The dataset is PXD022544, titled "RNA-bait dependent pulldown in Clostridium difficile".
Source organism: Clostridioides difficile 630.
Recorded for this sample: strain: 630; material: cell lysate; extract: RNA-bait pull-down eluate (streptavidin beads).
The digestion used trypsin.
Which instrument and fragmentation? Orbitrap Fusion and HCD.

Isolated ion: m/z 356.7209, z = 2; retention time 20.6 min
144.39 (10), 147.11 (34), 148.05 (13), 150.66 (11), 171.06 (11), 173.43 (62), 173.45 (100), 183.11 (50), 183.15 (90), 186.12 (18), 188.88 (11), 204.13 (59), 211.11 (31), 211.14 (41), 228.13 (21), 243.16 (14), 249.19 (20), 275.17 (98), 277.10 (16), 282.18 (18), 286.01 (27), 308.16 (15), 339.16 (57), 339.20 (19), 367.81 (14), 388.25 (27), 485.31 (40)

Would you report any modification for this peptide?
No reportable modification.

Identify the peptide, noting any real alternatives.
- INPIAGK (99%)

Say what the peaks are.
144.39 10 ?
147.11 34 y1
148.05 13 ?
150.66 11 ?
171.06 11 ?
173.43 62 ?
173.45 100 ?
183.11 50 ?
183.15 90 ?
186.12 18 y2-H2O
188.88 11 ?
204.13 59 y2
211.11 31 b2-NH3
211.14 41 ?
228.13 21 b2
243.16 14 y5(2+)
249.19 20 ?
275.17 98 y3
277.10 16 ?
282.18 18 PIA internal
286.01 27 ?
308.16 15 b3-NH3
339.16 57 ?
339.20 19 ?
367.81 14 ?
388.25 27 y4
485.31 40 y5

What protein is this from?
DegV family protein (CD630_26140, Q182U8), residues 174 to 180.